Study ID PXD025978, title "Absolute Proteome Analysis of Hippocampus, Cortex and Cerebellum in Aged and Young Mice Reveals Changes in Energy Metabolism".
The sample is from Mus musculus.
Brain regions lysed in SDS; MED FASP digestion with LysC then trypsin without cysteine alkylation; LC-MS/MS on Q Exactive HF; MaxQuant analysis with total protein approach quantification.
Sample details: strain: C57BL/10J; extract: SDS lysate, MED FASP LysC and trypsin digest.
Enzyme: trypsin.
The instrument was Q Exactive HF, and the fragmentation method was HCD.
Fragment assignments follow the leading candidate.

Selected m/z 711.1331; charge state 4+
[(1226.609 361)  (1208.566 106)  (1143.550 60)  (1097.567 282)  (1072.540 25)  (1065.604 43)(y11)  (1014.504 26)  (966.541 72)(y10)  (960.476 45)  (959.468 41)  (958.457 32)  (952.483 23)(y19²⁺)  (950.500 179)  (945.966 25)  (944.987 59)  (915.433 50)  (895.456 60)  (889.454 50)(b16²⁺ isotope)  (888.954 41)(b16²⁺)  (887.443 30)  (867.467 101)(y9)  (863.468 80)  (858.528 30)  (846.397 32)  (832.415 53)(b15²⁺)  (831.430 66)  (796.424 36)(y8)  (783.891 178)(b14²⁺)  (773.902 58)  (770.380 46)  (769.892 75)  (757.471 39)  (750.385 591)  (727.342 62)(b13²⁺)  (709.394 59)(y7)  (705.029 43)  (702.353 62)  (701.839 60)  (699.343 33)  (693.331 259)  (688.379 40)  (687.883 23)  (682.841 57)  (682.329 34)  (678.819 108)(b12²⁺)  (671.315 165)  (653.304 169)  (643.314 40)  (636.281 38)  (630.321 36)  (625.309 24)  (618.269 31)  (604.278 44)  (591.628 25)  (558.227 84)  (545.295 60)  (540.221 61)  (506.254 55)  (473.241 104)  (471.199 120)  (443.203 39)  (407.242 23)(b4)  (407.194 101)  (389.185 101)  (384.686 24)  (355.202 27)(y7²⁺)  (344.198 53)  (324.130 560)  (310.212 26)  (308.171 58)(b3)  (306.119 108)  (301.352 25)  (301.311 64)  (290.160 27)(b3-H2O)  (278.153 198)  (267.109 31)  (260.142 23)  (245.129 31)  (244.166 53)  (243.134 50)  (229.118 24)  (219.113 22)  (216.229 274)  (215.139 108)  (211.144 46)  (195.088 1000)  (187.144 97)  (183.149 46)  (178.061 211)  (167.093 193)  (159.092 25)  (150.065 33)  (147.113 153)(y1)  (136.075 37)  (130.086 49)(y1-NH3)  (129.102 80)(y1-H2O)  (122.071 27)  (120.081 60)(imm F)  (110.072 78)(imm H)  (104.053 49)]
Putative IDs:
1. GLHVVEFREECGPLPIVVASPHGALSK - fairly high
2. GHLVVEFREECGPLPIVVASPHGALSK - very low
These differ by one swap of neighbours.
Mods: none; Formula: C128H205N35O36S; Calculated monoisotopic mass: 2840.5007 Da; Share of listed intensity explained: 15%; Bond coverage: 13 of 26; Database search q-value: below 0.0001; Taxon: Mus musculus; Order not fixed by the main ion series: G1-H3, V5-R8, E9-G12, P21-S26
Further peaks fit a co-eluting peptide: GHEFSIPFVEMK (2+, m/z 710.85): 195.088 -> b2, 278.153 -> y2, 324.130 -> b3, 407.194 -> y3, 471.199 -> b4, 558.227 -> b5, 671.315 -> b6, 750.385 -> y6, 863.468 -> y7, 915.433 -> b8, 950.500 -> y8, 1014.504 -> b9, 1097.567 -> y9, 1143.550 -> b10, 1226.609 -> y10